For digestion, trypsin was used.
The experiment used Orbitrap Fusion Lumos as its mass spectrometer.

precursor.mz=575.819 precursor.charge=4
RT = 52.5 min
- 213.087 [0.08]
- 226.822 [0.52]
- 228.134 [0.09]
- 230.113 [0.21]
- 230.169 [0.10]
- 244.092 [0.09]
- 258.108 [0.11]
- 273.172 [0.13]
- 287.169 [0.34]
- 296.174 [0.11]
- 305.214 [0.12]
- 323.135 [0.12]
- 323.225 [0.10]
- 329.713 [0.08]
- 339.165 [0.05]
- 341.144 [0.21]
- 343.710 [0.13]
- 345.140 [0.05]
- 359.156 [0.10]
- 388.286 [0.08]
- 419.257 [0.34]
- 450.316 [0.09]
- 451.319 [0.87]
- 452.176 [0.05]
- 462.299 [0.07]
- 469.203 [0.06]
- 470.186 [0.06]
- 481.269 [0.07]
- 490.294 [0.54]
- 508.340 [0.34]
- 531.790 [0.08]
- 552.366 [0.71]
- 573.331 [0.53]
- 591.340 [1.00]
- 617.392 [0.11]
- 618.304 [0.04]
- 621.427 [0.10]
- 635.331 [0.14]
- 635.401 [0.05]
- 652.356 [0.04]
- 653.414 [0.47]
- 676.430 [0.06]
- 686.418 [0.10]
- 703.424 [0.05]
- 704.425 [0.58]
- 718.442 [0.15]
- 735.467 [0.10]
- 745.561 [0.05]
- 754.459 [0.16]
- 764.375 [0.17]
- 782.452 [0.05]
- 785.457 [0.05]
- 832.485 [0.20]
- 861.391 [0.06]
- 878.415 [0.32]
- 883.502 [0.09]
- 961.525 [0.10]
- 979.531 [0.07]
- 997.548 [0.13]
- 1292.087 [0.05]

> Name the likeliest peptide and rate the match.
{"(+304.21)-NATLQETQINETTTK(+304.21)": "99%"}

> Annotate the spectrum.
b(3)+	591.340
y(1)+	451.319
y(2)+	552.366
b(4)+	704.425
b(2)+	490.294
b(3)-H2O+	573.331
y(3)+	653.414
b(1)+	419.257
int(QET-H2O)	341.144
int(TQ)	230.113
b(5)+	832.485
y(4)+	754.459
y(6)+	997.548
tag ion	305.214
int(QE)	258.108
b(4)-H2O+	686.418
int(QET)	359.156
b(6)+	961.525
y(5)+	883.502
int(NE)	244.092
int(IN)	228.134
a(2)+	462.299
y(6)-H2O+	979.531
a(4)+	676.430
int(NET)	345.140
y(3)-H2O+	635.401

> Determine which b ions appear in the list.
b1, b2, b3, b4, b5 and b6.